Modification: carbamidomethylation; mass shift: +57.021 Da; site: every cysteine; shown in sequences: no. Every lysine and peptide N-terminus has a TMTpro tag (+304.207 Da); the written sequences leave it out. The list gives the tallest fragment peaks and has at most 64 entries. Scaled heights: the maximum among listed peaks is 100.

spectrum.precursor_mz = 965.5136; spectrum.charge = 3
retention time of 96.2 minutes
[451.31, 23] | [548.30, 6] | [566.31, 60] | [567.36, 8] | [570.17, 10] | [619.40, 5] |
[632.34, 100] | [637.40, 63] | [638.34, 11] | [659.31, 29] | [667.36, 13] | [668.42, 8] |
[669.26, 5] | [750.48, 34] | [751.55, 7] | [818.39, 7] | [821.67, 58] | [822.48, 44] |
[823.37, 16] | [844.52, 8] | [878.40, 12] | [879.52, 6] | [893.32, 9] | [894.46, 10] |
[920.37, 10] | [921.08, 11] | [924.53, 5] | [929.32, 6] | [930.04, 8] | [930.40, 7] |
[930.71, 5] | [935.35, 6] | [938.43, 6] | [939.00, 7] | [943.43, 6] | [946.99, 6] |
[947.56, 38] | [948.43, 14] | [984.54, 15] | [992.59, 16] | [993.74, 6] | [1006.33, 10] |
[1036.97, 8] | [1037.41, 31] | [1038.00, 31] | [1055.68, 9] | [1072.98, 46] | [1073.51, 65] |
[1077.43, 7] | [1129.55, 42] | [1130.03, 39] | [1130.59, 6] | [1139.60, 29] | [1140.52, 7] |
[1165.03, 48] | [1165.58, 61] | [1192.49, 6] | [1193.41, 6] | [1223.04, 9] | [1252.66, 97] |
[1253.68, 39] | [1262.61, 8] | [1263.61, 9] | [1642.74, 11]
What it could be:
#1 QLLYGLM[Oxidation]LPSGCDAAYALADK, confident, 99%
Mass error: -0.9 ppm; Share of listed intensity explained: 58%; Backbone bonds with an ion: 13 of 20; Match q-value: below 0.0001
Assignments: y1 = 451.31 | y2-H2O = 548.30 | y2 = 566.31 | y2 13C = 567.36 | y3-H2O = 619.40 | y3 = 637.40 | y3 13C = 638.34 | b3 = 659.31 | y4 = 750.48 | y4 13C = 751.55 | b12-H2O(2+) = 818.39 | y5 or y13(2+) = 821.67 | y14(2+) = 878.40 | b5 = 879.52 | b14(2+) = 920.37 | b15-H2O(2+) = 946.99 | y6 = 984.54 | b6 = 992.59 | b6 13C = 993.74 | y17(2+) = 1036.97 | b16(2+) = 1038.00 | y7 = 1055.68 | b17(2+) = 1073.51 | b18(2+) = 1129.55 | b7 = 1139.60 | b7 13C = 1140.52 | b19(2+) = 1165.58 | b8 = 1252.66 | b8 13C = 1253.68 | y13 = 1642.74

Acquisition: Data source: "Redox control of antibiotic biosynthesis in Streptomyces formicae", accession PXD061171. The sample under study is from Streptomyces formicae. Recorded for this sample: material: whole-cell biomass; medium: SFM agar; time: 5 days growth. Proteolytic enzyme: trypsin. Tandem mass spectra were obtained on Orbitrap Eclipse by means of CID fragmentation. Fragment masses are of low resolution, good to about 0.5 m/z.